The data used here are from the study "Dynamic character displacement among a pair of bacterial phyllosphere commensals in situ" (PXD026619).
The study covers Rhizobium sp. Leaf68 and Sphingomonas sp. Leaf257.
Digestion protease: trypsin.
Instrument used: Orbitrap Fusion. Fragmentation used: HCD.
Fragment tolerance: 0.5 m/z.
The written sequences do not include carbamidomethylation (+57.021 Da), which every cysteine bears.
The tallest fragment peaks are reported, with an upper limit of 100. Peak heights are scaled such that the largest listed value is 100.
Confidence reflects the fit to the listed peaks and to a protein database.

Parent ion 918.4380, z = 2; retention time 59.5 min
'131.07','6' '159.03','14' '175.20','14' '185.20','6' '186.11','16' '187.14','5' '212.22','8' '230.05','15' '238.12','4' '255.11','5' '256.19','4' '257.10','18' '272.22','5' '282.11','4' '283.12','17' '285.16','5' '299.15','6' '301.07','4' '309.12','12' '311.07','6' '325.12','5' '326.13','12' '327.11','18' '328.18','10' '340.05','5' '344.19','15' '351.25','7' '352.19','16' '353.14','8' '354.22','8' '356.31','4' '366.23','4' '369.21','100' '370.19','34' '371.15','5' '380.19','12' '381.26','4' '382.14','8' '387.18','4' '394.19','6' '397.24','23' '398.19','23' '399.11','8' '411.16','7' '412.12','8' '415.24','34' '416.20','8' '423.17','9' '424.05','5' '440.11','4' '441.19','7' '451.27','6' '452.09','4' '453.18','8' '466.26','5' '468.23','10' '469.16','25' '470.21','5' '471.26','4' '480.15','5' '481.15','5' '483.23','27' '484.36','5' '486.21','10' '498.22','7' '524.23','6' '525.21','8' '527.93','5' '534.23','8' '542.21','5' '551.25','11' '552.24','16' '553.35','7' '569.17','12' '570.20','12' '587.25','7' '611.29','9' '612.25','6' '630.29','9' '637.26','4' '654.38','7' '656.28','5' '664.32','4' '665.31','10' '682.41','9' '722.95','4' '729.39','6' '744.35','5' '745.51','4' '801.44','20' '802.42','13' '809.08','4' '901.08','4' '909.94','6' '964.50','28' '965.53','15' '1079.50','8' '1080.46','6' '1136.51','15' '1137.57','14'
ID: SAANAATLGDYGNFNPPR
Confidence: 99%
Could also be: nothing close
Elemental formula: C79H118N24O27
Calculated mass: 1834.8598 Da
Error: +0.9 ppm
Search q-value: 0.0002
Marked peaks:
a2	131.07
b2	159.03
y1	175.20
b3-18	212.22
b3	230.05
y2-17	255.11
y2	272.22
b4-18	326.13
b4-17	327.11
b4	344.19
y3-18	351.25
y3-17	352.19
y3	369.21
y3 isotope	370.19
a5	387.18
b5-18	397.24
b5-17	398.19
b5-17 isotope	399.11
b5	415.24
b5 isotope	416.20
y4-17	466.26
b6-18	468.23
b6-17	469.16
b6-17 isotope	470.21
y4	483.23
y4 isotope	484.36
b6	486.21
b7	587.25
y5	630.29
b8-18	682.41
a9	729.39
y6	744.35
y7	801.44
y7 isotope	802.42
y8	964.50
y8 isotope	965.53
y9	1079.50
y9 isotope	1080.46
y10	1136.51